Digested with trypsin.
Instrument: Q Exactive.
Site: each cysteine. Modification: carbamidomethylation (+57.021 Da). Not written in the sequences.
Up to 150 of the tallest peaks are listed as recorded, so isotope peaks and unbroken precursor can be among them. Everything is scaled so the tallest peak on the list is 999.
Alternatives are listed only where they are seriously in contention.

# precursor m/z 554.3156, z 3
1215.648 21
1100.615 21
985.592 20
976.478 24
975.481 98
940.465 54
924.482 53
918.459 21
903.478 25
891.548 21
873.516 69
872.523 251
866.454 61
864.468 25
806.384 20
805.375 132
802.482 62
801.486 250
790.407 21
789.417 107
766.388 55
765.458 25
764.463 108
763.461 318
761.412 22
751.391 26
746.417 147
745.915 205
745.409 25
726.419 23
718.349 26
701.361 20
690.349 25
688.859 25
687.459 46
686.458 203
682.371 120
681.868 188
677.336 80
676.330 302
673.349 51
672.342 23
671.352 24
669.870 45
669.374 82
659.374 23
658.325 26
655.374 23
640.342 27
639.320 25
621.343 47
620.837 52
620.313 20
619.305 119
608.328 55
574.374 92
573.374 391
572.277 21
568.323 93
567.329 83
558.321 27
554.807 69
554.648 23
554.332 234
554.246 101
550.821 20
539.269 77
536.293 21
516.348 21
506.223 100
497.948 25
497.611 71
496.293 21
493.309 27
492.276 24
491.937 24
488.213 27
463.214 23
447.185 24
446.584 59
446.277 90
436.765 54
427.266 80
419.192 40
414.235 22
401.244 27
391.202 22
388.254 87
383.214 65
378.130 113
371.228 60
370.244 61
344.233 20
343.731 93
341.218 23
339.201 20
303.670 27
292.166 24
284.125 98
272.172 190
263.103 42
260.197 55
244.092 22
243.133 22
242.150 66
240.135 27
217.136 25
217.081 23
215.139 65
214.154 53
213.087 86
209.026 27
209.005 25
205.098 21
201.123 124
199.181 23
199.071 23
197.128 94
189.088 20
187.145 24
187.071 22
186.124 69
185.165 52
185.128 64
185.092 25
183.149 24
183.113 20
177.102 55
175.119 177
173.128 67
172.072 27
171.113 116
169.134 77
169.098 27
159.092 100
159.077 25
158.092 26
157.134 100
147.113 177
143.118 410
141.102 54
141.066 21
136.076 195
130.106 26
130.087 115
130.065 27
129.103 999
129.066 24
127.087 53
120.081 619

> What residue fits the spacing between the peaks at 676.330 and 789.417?
The spacing comes out at 113.087. That corresponds to leucine or isoleucine (L/I), residue mass 113.084.

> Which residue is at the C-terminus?
K, that is, lysine.

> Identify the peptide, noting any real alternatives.
1. AVKFDDIADIGKQLK: firm

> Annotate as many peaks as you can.
- 129.10: y1-H2O+
- 120.08: Imm-F
- 143.12: a2+
- 573.37: y5+
- 676.33: b6+
- 872.52: y8+
- 801.49: y7+
- 745.92: y13++
- 686.46: y6+
- 681.87: y12++
- 147.11: y1+
- 746.42: y13++ iso1
- 682.37: y12++ iso1
- 171.11: b2+
- 130.09: y1-NH3+
- 378.13: int FDD
- 789.42: b7+
- 157.13: int IA-CO
- 506.22: int KFDD
- 975.48: b9+
- 343.73: y6++
- 574.37: y5+ iso1
- 446.28: b4+
- 388.25: y3+
- 427.27: int IGKQ
- 677.34: b6+ iso1
- 497.61: y13+++
- 186.12: int GK
- 242.15: int QL
- 185.13: int IA
- 802.48: y7+ iso1
- 370.24: y3-H2O+
- 371.23: y3-NH3+
- 608.33: y11++
- 260.20: y2+
- 436.77: y8++
- 141.10: b3-H2O++
- 214.15: int QL-CO
- 673.35: y12-NH3++
- 687.46: y6+ iso1
- 263.10: int FD
- 401.24: y7++
- 493.31: y9++
- 130.11: y1-H2O+ iso1
- 658.33: b6-H2O+
- 159.08: int AD-CO
- 497.95: y13+++ iso1
- 976.48: b9+ iso1
- 414.24: int DIGK
- 187.07: int AD
- 516.35: y4+
- 344.23: y6++ iso1
- 550.82: y10++